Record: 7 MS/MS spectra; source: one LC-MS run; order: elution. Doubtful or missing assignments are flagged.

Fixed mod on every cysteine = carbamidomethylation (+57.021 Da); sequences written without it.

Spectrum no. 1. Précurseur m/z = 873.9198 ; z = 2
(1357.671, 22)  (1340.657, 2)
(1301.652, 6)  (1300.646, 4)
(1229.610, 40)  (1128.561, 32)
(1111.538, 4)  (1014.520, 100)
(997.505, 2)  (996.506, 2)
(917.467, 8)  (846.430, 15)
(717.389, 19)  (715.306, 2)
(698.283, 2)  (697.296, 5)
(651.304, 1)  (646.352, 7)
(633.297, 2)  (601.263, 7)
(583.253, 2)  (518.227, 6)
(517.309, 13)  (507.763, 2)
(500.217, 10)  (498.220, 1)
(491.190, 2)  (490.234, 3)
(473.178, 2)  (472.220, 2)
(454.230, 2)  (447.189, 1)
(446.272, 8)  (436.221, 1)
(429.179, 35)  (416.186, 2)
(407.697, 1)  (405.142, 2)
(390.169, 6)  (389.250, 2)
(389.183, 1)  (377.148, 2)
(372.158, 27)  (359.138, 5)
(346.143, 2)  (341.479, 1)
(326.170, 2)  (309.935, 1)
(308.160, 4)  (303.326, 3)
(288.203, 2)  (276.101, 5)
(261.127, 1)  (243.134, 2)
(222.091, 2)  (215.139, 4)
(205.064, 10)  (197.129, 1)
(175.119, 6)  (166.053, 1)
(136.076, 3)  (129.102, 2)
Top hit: unidentified

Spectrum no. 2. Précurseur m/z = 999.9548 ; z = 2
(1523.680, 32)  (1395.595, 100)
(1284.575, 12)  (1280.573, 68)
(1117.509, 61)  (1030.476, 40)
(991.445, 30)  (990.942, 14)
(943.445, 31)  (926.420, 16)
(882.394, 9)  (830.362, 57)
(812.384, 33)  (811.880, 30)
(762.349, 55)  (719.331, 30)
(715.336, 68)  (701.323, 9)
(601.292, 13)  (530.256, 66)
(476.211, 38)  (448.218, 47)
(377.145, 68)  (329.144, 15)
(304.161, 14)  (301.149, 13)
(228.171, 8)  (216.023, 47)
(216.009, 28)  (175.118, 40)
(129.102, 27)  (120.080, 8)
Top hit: none found

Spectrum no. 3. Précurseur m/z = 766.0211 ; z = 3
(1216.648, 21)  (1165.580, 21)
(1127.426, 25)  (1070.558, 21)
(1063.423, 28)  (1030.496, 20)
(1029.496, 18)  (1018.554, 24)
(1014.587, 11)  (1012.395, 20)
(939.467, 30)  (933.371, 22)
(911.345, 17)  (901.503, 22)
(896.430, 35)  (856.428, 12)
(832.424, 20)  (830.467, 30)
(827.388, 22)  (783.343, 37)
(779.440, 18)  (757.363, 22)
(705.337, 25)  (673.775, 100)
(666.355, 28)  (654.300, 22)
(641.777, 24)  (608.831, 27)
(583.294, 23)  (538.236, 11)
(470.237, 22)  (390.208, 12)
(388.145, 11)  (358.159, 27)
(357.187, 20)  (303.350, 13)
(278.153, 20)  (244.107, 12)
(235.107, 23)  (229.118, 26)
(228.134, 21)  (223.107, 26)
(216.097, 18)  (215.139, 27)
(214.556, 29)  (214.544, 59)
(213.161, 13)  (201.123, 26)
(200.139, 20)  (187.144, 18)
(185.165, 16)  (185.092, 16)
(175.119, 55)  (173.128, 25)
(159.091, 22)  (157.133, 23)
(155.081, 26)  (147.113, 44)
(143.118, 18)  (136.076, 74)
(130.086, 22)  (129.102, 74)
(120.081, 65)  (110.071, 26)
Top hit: RAEP[Oxidation]WTVTLVDTGDDSM[Oxidation]TGGR
Match confidence: toss-up
Other possibilities: RAEPW[Oxidation]TVTLVDTGDDSM[Oxidation]TGGR [long shot]
These differ only in where the modification sits.
Annotated peaks under the best match: 159.091 -> imm W, 175.119 -> y1, 357.187 -> b3, 390.208 -> y4, 470.237 -> b4, 757.363 -> b6, 856.428 -> b7, 911.345 -> y9, 939.467 -> b8-H2O, 1012.395 -> y10, 1063.423 -> y11-CH4SO, 1070.558 -> b9, 1127.426 -> y11

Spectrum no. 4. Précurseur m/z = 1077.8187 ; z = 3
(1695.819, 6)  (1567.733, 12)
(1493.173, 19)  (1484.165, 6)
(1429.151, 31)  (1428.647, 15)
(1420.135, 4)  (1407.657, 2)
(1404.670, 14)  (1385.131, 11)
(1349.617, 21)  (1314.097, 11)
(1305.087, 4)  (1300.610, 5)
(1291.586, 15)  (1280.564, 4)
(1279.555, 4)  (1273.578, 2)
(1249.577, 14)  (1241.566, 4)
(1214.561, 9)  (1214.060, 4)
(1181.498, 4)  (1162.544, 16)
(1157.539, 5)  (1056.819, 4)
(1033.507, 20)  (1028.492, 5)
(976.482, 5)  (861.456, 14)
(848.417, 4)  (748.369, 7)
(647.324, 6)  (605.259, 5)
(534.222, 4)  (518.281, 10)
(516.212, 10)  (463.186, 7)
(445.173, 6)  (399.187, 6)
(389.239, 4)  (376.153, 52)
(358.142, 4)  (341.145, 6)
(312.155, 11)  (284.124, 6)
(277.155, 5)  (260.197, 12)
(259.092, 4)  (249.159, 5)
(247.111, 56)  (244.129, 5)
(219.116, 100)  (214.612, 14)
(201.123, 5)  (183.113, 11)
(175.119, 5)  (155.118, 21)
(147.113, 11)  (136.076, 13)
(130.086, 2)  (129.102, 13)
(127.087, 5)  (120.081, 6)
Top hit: M[Oxidation]VESAAEANEELMDKYLEEGDLSE[Methyl]EEIK
Match confidence: toss-up
Annotated peaks: 129.102 -> y1-H2O, 130.086 -> y1-NH3, 136.076 -> imm Y, 147.113 -> y1, 183.113 -> b2-CH4SO, 201.123 -> int. LS, 219.116 -> a2, 244.129 -> int. DK, 247.111 -> b2, 249.159 -> int. YL-CO, 259.092 -> int. EE, 260.197 -> y2, 277.155 -> int. YL, 312.155 -> b3-CH4SO, 358.142 -> b3-H2O, 376.153 -> b3, 389.239 -> y3, 399.187 -> b4-CH4SO, 445.173 -> b4-H2O, 463.186 -> b4, 516.212 -> b5-H2O, 518.281 -> y4, 534.222 -> b5, 605.259 -> b6, 748.369 -> y6, 848.417 -> y14²⁺, 861.456 -> y7, 976.482 -> y8, 1033.507 -> y9, 1162.544 -> y10, 1214.060 -> y20²⁺, 1214.561 -> y20²⁺ 13C, 1249.577 -> y21²⁺, 1273.578 -> y11-H2O, 1291.586 -> y11, 1305.087 -> y22-H2O²⁺, 1314.097 -> y22²⁺, 1349.617 -> y23²⁺, 1385.131 -> y24²⁺, 1404.670 -> y12, 1420.135 -> y25-NH3²⁺, 1428.647 -> y25²⁺, 1429.151 -> y25²⁺ 13C, 1484.165 -> y26-H2O²⁺, 1493.173 -> y26²⁺, 1567.733 -> y13, 1695.819 -> y14

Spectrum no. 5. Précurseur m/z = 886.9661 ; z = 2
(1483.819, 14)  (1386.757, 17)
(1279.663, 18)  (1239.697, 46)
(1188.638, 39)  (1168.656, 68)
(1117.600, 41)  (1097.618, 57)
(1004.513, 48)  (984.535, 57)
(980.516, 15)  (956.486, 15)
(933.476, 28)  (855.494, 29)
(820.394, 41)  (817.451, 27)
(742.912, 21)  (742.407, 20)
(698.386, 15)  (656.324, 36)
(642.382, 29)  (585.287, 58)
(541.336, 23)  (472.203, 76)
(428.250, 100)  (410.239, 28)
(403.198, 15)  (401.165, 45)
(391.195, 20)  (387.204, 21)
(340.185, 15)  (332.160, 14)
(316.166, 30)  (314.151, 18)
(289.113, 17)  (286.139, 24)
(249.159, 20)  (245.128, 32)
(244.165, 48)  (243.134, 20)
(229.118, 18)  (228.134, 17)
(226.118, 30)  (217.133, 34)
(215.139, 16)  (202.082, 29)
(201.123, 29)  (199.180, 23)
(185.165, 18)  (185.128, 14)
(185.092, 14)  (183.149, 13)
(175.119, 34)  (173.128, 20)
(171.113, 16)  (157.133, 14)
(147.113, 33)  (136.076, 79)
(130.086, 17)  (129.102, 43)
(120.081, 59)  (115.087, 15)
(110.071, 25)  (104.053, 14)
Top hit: [Formyl]-TGVDALAIAIGTSHGAYK
Match confidence: likely
Other possibilities: T[Formyl]GVDALAIAIGTSHGAYK [long shot]
These differ only in where the modification sits.
Annotated peaks under the best match: 110.071 -> imm H, 129.102 -> y1-H2O, 130.086 -> y1-NH3, 136.076 -> imm Y, 147.113 -> y1, 286.139 -> b3, 401.165 -> b4, 472.203 -> b5, 585.287 -> b6, 656.324 -> b7, 820.394 -> y8, 933.476 -> y9, 1004.513 -> y10, 1117.600 -> y11, 1188.638 -> y12

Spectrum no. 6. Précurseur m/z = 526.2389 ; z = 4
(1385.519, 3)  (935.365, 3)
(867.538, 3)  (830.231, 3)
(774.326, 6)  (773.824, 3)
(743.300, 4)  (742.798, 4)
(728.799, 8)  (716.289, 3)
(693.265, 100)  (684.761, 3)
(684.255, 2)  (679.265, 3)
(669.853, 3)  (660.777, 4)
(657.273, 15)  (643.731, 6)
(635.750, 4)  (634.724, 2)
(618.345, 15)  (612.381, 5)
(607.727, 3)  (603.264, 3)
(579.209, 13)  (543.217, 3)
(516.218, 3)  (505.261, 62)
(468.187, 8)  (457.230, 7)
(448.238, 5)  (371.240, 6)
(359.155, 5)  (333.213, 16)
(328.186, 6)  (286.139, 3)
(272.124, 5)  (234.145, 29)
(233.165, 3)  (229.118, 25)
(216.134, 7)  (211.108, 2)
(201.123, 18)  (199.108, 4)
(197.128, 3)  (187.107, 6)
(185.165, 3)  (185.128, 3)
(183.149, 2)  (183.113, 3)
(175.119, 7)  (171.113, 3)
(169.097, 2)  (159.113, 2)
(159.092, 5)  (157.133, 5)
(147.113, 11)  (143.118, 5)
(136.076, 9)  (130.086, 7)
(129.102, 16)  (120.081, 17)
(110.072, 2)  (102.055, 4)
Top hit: VEVEVPEDYMGDVIGDVAK plus a calcium ion in place of two protons (+37.947 Da), site not determined
Match confidence: toss-up
Annotated peaks: 102.055 -> imm E, 129.102 -> y1-H2O, 130.086 -> y1-NH3, 136.076 -> imm Y, 147.113 -> y1, 159.113 -> y3²⁺, 201.123 -> a2, 211.108 -> b2-H2O, 229.118 -> b2, 328.186 -> b3, 457.230 -> b4, 716.289 -> y13-H2O²⁺, 773.824 -> y14²⁺, 774.326 -> y14²⁺ 13C, 935.365 -> b8

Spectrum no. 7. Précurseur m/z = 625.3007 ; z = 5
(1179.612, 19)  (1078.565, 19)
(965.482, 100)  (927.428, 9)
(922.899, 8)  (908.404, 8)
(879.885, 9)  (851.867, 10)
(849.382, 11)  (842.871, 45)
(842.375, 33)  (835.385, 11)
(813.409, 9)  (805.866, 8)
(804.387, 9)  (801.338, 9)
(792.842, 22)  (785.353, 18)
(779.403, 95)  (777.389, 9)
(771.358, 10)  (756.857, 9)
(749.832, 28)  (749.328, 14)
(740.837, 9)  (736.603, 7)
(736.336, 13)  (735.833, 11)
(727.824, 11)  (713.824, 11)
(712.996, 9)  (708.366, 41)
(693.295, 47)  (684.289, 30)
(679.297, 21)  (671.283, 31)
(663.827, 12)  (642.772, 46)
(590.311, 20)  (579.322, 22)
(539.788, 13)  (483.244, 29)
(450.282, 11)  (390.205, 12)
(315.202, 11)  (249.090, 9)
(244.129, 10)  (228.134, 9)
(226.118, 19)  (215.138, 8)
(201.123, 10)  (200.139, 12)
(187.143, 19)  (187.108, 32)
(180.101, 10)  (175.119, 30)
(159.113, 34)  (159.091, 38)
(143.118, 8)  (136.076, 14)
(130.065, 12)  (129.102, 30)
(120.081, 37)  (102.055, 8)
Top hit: VSGVSGNLSSVGSDTLANLM[Oxidation]TLWAEEFKR and a calcium ion in place of two protons (+37.947 Da), position not fixed by the fragments
Match confidence: toss-up
Annotated peaks: 102.055 -> imm E, 120.081 -> imm F, 159.091 -> imm W, 159.113 -> a2, 175.119 -> y1, 187.108 -> b2, 187.143 -> int. TL-CO, 200.139 -> int. NL-CO, 201.123 -> int. LS, 215.138 -> int. TL, 226.118 -> b3-H2O, 228.134 -> int. NL, 244.129 -> b3, 249.090 -> int. M[Oxidation]T, 390.205 -> y6²⁺, 450.282 -> y3, 483.244 -> y7²⁺, 539.788 -> y8²⁺, 579.322 -> y4, 590.311 -> y9²⁺, 663.827 -> y10²⁺, 708.366 -> y5, 777.389 -> y12²⁺, 779.403 -> y6, 927.428 -> y25³⁺, 965.482 -> y7, 1078.565 -> y8, 1179.612 -> y9

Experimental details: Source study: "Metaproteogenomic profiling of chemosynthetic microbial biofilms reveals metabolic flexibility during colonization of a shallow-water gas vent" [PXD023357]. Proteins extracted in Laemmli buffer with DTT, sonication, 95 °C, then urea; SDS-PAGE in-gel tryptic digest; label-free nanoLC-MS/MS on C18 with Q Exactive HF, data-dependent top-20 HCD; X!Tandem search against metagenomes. Recorded for this sample: organism: microbial mat metagenome (Epsilon- and Gammaproteobacteria); material: filamentous microbial biofilm; setting: shallow-water marine gas vent, about 3 m depth; extract: total protein, Laemmli buffer and urea, in-gel trypsin digest; method: label-free nanoLC-MS/MS, C18, Q Exactive HF, data-dependent acquisition. Proteins were proteolysed with trypsin.